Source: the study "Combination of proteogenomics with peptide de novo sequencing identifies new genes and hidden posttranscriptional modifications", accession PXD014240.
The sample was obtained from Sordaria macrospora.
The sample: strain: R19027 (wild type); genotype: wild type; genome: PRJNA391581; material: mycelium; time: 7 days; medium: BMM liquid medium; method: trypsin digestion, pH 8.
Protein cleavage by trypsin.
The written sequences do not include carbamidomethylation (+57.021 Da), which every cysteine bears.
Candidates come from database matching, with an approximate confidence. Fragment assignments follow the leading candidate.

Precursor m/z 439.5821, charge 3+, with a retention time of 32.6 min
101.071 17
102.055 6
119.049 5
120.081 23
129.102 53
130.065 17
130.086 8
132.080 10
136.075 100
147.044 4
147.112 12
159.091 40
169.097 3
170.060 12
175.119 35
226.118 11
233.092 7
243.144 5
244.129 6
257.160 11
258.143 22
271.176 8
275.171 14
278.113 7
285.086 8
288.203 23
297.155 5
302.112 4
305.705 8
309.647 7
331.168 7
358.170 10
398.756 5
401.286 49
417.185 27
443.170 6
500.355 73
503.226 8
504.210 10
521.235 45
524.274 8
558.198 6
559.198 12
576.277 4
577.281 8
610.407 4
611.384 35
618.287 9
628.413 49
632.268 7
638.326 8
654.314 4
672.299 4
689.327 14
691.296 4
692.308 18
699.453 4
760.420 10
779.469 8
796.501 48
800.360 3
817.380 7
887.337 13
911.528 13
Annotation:
- imm(Q), 101.071
- imm(Y), 136.075
- int. PA, 169.097
- y1+, 175.119
- int. NK, 243.144
- int. KD, 244.129
- y2-NH3+, 271.176
- b2+, 278.113
- y2+, 288.203
- int. PAQ, 297.155
- b5++, 309.647
- int. NKD, 358.170
- y7++, 398.756
- y3+, 401.286
- y4+, 500.355
- b4-H2O+, 503.226
- b4-NH3+, 504.210
- b4+, 521.235
- y5-NH3+, 611.384
- b5+, 618.287
- y5+, 628.413
- b6-NH3+, 672.299
- b6+, 689.327
- y6+, 699.453
- y7-NH3+, 779.469
- y7+, 796.501
- b7-NH3+, 800.360
- b7+, 817.380
- y8+, 911.528
Top candidate: YNKDPAQVLLR - near certain, 99%
Mods: none
Formula: C59H97N17O17
Error: -0.3 ppm
Intensity explained: 59%
Bond coverage: 9 of 10
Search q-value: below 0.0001
Neutral mass: 1315.724 Da